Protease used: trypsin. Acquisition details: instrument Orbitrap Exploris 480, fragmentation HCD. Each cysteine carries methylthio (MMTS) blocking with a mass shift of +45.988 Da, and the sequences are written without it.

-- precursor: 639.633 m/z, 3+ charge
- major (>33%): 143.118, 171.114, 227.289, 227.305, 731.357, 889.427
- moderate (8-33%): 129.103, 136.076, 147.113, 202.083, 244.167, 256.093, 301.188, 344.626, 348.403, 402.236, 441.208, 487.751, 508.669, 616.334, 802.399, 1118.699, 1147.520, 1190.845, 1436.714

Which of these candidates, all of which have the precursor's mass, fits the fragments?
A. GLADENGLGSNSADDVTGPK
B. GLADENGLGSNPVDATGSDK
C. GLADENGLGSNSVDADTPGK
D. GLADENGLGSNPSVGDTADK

A: GLADENGLGSNSADDVTGPK. Matching b and y ions: 10 for A, 4 for B, 7 for C and 4 for D.

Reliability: almost certain, 99%
Peaks accounted for: 147.113: y1 +K; 244.167: y2 +P; 301.188: y3 +G; 402.236: y4 +T; 616.334: y6 +DV; 731.357: y7 +D; 802.399: y8 +A; 889.427: y9 +S; 1147.520: y12 +GSN; 171.114: b2 +GL; 129.103: y1-H2O; 143.118: a2; 202.083: int(SN)